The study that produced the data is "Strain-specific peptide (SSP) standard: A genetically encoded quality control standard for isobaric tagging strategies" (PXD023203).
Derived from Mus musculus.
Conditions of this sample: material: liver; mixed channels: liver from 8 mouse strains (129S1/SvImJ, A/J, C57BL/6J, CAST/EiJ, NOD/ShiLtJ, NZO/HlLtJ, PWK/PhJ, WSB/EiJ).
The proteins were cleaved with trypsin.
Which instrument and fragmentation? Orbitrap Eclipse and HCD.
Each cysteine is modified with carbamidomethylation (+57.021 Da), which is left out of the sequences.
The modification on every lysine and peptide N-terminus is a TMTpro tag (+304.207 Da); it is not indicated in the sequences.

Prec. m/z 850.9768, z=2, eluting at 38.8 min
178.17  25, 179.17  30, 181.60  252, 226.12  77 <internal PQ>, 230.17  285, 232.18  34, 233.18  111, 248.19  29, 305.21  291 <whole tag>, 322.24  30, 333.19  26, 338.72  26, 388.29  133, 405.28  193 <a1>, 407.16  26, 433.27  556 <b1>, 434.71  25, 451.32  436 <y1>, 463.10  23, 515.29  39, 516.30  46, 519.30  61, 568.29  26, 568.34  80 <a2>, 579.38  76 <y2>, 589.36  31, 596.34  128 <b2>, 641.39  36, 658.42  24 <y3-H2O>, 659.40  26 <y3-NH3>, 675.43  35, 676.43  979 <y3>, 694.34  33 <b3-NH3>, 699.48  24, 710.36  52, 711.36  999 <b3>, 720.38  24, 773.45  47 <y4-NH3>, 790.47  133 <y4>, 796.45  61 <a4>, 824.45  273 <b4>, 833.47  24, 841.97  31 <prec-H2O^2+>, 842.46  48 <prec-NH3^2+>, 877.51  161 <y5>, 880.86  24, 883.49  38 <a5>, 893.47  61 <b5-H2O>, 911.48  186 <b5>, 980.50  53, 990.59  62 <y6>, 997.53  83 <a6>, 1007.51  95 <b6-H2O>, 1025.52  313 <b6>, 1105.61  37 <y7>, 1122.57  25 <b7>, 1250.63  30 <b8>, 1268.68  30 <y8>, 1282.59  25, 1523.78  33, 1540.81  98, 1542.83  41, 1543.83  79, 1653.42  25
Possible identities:
1. QYDISNPQK, probability 99%
Modifications: only the fixed ones
Mass error: +0.0 ppm
Intensity explained: 75%
Bonds covered: 8 of 8
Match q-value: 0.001
Stretches of unproven order: none